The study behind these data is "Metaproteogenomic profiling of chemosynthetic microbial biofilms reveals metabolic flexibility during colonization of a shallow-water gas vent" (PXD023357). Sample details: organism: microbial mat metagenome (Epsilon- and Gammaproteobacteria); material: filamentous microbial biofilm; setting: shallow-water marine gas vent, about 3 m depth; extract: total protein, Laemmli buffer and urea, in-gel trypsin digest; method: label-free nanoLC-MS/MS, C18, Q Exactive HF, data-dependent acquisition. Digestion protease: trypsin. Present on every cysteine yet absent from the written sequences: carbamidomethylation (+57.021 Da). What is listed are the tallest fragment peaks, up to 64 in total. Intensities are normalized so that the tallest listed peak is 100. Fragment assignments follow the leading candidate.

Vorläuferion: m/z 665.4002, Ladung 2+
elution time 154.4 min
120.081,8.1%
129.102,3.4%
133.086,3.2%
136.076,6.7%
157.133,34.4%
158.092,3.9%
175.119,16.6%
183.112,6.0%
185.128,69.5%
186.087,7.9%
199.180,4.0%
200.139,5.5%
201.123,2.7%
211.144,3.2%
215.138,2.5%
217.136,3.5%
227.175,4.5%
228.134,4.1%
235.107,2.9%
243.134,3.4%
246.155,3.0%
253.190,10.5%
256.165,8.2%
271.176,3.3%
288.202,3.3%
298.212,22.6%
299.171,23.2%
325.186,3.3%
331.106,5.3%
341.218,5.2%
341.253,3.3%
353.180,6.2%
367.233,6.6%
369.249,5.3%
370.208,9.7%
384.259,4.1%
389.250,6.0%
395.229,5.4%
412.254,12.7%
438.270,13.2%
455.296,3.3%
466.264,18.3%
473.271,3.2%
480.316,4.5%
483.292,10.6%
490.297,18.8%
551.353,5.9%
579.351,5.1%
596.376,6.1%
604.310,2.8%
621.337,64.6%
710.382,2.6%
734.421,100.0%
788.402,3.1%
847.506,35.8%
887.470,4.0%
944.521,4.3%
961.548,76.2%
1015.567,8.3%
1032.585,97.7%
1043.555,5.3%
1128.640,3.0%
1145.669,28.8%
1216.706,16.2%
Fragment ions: y6 = 734.42; y9 = 1032.59; y8 = 961.55; b2 = 185.13; y5 = 621.34; y7 = 847.51; a2 = 157.13; y10 = 1145.67; internal-IAN = 299.17; b3 = 298.21; y4 = 490.30; b5-NH3 = 466.26; y1 = 175.12; y11 = 1216.71; internal-IANL = 412.25; b5 = 483.29; internal-AIAN = 370.21; y9-NH3 = 1015.57; internal-AIA = 256.17; internal-AN = 186.09; b6 = 596.38; y3 = 389.25; internal-NL-CO = 200.14; b4 = 369.25; internal-NLI = 341.22; b6-NH3 = 579.35; internal-LI = 227.18; y8-NH3 = 944.52; internal-NL = 228.13; internal-LI-CO = 199.18; y1-NH3 = 158.09; a5 = 455.30; a4 = 341.25; y2 = 288.20; y2-NH3 = 271.18; y4-NH3 = 473.27; y10-NH3 = 1128.64; y5-NH3 = 604.31; internal-TL = 215.14
Possible identities:
* LAIANLIMTTLR | 0.99
Calculated mass: 1328.7850 Da
Precursor error: +0.6 ppm
Explained intensity: 86%
Neutral mass: 1328.786 Da
Order taken from the database: none